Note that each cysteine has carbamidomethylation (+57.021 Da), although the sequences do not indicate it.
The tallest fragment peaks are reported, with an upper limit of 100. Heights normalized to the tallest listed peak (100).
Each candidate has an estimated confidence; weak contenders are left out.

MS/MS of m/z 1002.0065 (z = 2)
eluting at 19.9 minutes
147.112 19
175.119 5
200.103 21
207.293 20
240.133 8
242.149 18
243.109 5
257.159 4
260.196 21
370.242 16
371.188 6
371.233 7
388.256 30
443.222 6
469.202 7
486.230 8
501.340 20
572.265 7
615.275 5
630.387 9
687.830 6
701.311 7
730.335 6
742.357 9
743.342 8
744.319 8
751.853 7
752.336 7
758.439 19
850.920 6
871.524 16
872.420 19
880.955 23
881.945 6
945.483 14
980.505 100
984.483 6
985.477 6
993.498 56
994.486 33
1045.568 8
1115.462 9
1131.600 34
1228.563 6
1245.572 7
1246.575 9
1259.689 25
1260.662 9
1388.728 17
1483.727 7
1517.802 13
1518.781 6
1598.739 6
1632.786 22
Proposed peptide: (+43.01)-AQKDEEKMEIQEIQLK
Confidence: strong, 85%
Modifications: carbamylation on the N-terminus
Theoretical neutral mass: 2002.0041 Da
Species: Homo sapiens
What each peak is: 147.112 [y1] | 260.196 [y2] | 388.256 [y3] | 501.340 [y4] | 630.387 [y5] | 758.439 [y6] | 871.524 [y7] | 1131.600 [y9] | 1259.689 [y10] | 1388.728 [y11] | 1517.802 [y12] | 1632.786 [y13] | 880.955 [y14++] | 243.109 [b2] | 486.230 [b4] | 615.275 [b5] | 744.319 [b6] | 872.420 [b7] | 1245.572 [b10] | 751.853 [b12++] | 370.242 [y3-H2O] | 371.233 [y3-NH3] | 469.202 [b4-NH3] | 1115.462 [b9-NH3] | 1228.563 [b10-NH3] | 743.342 [b12-NH3++] | 1598.739 [b13-NH3] | 993.498 [parent-NH3++] | 242.149 [internal IQ] | 257.159 [internal QK] | 1246.575 [b10 iso1]

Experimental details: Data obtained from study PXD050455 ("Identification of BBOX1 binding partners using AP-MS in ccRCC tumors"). Species sampled: Homo sapiens. Sample conditions: material: cell-derived xenograft tumor; extract: HA-agarose immunoprecipitate, tryptic digest. Peptides were produced with trypsin as the protease. MS instrument: Q Exactive HF | fragmentation: HCD.